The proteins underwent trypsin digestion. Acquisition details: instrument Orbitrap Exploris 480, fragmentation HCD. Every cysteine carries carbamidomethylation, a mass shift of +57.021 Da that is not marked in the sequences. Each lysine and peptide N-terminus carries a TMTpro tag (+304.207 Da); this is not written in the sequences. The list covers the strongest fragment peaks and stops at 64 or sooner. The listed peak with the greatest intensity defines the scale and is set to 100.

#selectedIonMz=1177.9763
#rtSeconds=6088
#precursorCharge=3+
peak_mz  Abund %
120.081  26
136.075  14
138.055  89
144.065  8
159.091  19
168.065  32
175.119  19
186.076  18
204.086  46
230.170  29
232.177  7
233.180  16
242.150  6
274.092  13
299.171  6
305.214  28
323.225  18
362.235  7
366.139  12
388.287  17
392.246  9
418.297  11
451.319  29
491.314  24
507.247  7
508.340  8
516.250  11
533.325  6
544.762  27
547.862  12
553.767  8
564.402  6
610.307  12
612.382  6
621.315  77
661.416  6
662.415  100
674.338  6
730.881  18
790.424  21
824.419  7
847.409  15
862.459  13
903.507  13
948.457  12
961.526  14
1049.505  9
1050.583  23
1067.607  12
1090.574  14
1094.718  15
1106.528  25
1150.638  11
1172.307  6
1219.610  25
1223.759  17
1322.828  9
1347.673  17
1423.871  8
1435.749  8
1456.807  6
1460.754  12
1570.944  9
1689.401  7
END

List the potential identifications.
GGSDPETTGIQIWSEVFTVEKPGGK
ID confidence: near certain, 99%
Alternatives: none found

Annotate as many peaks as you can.
m/z 120.081: immonium F
m/z 159.091: immonium W
m/z 242.150: internal IQ
m/z 299.171: internal GIQ
m/z 305.214: cleaved tag
m/z 362.235: b1
m/z 451.319: y1
m/z 491.314: y2-17
m/z 508.340: y2
m/z 547.862: y5(2+)
m/z 612.382: y6(2+)
m/z 621.315: b4
m/z 661.416: internal VEK
m/z 662.415: y4
m/z 847.409: b6
m/z 948.457: b7
m/z 1049.505: b8
m/z 1094.718: y5
m/z 1106.528: b9
m/z 1172.307: prec-17(3+)
m/z 1219.610: b10
m/z 1223.759: y6
m/z 1322.828: y7
m/z 1347.673: b11
m/z 1423.871: y8
m/z 1435.749: b21(2+)
m/z 1460.754: b12
m/z 1570.944: y9

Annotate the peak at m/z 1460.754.
You are looking at b12 at m/z 1460.754, which corresponds to the first 12 residues (GGSDPETTGIQI), charge 1+.

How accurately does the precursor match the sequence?
That is an error of -0.2 ppm, since the calculated m/z is 1177.9766.